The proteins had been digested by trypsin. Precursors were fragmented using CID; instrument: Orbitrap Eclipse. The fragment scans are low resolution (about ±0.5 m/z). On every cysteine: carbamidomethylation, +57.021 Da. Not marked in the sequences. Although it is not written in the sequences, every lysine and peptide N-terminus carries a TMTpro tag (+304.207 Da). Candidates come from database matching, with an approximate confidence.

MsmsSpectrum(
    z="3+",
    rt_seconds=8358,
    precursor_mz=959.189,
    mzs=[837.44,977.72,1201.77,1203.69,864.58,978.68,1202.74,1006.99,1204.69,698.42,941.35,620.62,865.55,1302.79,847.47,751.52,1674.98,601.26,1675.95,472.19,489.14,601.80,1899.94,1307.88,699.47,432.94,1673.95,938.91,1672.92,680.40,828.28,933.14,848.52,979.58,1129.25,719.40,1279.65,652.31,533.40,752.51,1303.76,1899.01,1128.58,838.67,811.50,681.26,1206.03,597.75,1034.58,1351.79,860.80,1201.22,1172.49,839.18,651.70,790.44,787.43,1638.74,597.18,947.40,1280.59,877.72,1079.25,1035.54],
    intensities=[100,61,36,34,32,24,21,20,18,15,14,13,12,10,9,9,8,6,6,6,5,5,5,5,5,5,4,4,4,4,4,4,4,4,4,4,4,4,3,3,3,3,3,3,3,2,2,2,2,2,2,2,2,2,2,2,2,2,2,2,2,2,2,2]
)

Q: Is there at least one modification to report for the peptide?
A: Nope.

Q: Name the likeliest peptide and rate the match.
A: {"FEVALLPEPCLTPGSLGAVSSALSR": "near certain"}

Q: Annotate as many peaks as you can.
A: {"y5+": 533.40, "y13++": 601.26, "b3+": 680.40, "y7+": 719.40, "b4+": 751.52, "b4+ isotope": 752.51, "y9+": 847.47, "y9+ isotope": 848.52, "b5+": 864.58, "b5+ isotope": 865.55, "y19-H2O++": 941.35, "b6+": 977.72, "b6+ isotope": 978.68, "y20++": 1006.99, "b17-H2O++": 1034.58, "y13+": 1201.77, "y13+ isotope": 1202.74, "b8+": 1203.69, "b8+ isotope": 1204.69, "y14+": 1302.79, "y14+ isotope": 1303.76, "b23++": 1307.88, "y17+": 1672.92, "y17+ isotope": 1673.95, "b12+": 1674.98, "b12+ isotope": 1675.95, "y19+": 1899.01, "y19+ isotope": 1899.94}

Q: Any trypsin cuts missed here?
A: None were missed.

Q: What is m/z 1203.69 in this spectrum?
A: m/z 1203.69, ion b8+, the first 8 residues (FEVALLPE), charge 1+.

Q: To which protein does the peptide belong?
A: Retinal guanylyl cyclase 1 (Gucy2e, P52785), residues 99 to 123.

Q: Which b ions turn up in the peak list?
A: b3, b4, b5, b6, b8, b12 and b23.